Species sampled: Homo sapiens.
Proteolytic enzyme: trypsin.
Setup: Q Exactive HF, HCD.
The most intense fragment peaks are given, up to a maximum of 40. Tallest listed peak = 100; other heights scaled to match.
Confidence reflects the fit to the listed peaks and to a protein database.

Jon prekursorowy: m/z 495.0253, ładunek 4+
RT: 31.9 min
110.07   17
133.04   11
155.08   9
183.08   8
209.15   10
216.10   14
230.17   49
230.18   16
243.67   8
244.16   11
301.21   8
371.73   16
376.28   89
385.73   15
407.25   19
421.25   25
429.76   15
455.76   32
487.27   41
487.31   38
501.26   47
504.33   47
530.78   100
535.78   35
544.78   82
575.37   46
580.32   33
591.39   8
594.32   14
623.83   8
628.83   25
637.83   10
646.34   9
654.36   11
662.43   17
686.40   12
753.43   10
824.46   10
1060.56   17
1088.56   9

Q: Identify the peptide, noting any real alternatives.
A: [TMT6plex]-MRPGVAC[Carbamidomethyl]SVSQAQK[TMT6plex]
How sure: 99%

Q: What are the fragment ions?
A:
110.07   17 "unknown"
133.04   11 "C(cam) immonium"
155.08   9 "PG internal"
183.08   8 "unknown"
209.15   10 "unknown"
216.10   14 "SQ internal"
230.17   49 "tag ion"
230.18   16 "unknown"
243.67   8 "unknown"
244.16   11 "y2-NH3++"
301.21   8 "unknown"
371.73   16 "unknown"
376.28   89 "y1"
385.73   15 "b5++"
407.25   19 "unknown"
421.25   25 "b6++"
429.76   15 "unknown"
455.76   32 "unknown"
487.27   41 "unknown"
487.31   38 "y2-NH3"
501.26   47 "b7++"
504.33   47 "y2"
530.78   100 "unknown"
535.78   35 "b8-H2O++"
544.78   82 "b8++"
575.37   46 "y3"
580.32   33 "unknown"
591.39   8 "unknown"
594.32   14 "b9++"
623.83   8 "unknown"
628.83   25 "b10-H2O++"
637.83   10 "b10++"
646.34   9 "unknown"
654.36   11 "b4-NH3"
662.43   17 "unknown"
686.40   12 "y4-NH3"
753.43   10 "b5-NH3"
824.46   10 "b6-NH3"
1060.56   17 "a8"
1088.56   9 "b8"

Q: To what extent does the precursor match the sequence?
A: From the calculated m/z, 495.0248, an error of +1.0 ppm follows.

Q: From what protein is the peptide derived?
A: Large ribosomal subunit protein uL6 (RPL9, P32969), residues 128 to 141.